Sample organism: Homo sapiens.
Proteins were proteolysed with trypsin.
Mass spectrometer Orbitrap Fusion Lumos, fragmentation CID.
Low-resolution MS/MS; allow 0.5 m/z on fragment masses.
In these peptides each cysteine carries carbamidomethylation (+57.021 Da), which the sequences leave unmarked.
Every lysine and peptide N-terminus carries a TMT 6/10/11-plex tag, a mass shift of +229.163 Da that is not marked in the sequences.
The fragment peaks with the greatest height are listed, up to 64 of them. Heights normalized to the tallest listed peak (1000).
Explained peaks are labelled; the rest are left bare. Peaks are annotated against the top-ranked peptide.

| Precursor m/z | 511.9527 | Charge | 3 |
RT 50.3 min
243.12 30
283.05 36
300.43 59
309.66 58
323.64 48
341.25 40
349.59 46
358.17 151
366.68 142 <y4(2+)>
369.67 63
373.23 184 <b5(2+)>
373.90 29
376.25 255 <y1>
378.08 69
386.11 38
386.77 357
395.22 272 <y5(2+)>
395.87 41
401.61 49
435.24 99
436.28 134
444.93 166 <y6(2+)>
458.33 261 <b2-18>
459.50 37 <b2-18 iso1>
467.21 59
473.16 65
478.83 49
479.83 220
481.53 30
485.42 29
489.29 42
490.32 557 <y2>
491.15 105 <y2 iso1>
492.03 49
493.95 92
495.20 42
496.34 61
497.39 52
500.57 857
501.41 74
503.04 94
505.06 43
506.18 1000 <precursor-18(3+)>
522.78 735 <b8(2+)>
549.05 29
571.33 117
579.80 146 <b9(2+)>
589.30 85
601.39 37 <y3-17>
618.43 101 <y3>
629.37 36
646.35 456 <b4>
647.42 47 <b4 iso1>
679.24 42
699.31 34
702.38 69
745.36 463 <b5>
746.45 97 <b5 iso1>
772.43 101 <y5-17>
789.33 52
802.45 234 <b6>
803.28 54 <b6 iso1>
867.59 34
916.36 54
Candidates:
* MDVAVGNQNK: 99%
Elemental formula: C59[13C]8H114N16[15N]2O20S | Theoretical neutral mass: 1532.8387 Da | Precursor mass error: -1.6 ppm | Intensity explained: 59% | Cleavages seen: 6 of 9 | Taxon: Homo sapiens | Observed mass: 1532.836 Da | Stretches of unproven order: M1-A4